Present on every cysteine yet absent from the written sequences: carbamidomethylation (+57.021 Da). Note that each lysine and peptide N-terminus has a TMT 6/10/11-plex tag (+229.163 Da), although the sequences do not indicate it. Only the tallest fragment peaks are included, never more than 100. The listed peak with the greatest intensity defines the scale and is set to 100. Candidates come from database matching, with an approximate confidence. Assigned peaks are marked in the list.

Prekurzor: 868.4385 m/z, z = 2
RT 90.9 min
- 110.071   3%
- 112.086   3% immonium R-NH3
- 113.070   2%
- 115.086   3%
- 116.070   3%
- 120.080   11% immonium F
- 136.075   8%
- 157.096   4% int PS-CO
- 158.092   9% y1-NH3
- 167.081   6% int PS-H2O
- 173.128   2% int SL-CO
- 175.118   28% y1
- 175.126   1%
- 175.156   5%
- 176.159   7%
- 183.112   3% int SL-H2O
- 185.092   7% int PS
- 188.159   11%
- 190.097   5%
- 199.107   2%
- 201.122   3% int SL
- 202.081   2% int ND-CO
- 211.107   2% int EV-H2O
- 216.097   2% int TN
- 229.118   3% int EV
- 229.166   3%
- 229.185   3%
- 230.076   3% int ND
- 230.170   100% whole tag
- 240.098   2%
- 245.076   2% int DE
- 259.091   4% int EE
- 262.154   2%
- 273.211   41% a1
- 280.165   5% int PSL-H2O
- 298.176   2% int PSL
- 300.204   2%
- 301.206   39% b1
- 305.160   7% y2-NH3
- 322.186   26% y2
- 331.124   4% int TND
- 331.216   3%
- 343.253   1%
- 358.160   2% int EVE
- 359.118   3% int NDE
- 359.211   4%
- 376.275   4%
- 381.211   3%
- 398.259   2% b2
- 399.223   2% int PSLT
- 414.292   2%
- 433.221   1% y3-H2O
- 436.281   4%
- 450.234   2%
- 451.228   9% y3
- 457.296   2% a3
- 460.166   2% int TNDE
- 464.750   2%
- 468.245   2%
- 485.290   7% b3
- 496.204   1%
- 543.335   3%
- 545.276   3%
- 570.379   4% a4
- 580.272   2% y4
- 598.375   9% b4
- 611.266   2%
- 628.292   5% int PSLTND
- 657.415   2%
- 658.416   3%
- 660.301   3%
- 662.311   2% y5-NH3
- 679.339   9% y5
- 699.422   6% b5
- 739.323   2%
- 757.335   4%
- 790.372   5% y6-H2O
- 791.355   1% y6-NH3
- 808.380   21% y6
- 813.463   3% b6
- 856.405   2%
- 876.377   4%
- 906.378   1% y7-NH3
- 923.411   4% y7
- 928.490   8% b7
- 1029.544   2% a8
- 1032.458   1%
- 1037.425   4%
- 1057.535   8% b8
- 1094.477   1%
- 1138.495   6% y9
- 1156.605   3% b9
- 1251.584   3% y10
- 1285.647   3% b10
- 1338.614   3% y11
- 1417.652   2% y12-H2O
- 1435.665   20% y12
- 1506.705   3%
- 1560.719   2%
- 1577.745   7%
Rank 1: APSLTNDEVEEFR
Probability: 0.99
Molecular formula: C72[13C]4H119N18[15N]O27 | Theoretical neutral mass: 1734.8627 Da | Error: -0.2 ppm | Cleavages seen: 12 of 12 | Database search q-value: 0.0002 | Protein match: Probable ATP-dependent RNA helicase DDX10 (DDX10, Q13206) | Location: 537-549 | Species: Homo sapiens | Precursor neutral mass: 1734.862 Da | Stretches of unproven order: none

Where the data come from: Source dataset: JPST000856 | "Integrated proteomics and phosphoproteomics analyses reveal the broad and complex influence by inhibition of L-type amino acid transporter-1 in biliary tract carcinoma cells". Sample from Homo sapiens. Recorded for this sample: strain: KKU-213; material: biliary tract cancer cells; extract: whole proteome. Digestion: trypsin. Measurements were performed with Q Exactive as the instrument.